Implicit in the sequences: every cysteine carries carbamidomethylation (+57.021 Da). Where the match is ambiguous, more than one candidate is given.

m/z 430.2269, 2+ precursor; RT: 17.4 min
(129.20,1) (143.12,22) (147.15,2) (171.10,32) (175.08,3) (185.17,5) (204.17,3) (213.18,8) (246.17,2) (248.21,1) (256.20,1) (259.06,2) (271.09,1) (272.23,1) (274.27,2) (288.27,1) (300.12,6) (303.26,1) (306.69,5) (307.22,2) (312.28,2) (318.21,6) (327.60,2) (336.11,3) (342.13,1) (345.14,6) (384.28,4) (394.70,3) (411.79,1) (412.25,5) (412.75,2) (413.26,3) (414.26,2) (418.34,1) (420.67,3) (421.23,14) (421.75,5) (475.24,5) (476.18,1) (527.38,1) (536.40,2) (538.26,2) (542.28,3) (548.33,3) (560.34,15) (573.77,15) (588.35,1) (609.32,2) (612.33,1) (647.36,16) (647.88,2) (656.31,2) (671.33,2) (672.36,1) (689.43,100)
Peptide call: AVEELNGK [firm, 99%]
Modifications: none
Elemental formula: C36H62N10O14
Precursor mass error: -6.3 ppm
Share of listed intensity explained: 60%
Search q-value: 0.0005
Protein match: Polyadenylate-binding protein (AB1Y20_007523, A0AB34IY51)
Position in protein: 245-252
Protein's organism: Prymnesium parvum
Interpreted peaks:
y6	689.43
b2	171.10
a2	143.12
y5	560.34
precursor-18^2	421.23
y3	318.21
b4-17	412.25
y2	204.17
y7^2	394.70
y6-18	671.33

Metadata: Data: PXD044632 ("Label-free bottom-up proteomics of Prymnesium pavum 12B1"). Organism(s): Prymnesium parvum. Sample conditions: strain: 12B1; material: lyophilized cell pellet; extract: tryptic peptides (urea/SDS lysate). The sample was digested using trypsin. Spectra were recorded on Orbitrap Fusion using CID fragmentation. Fragments were measured at unit resolution, so match them within 0.5 m/z.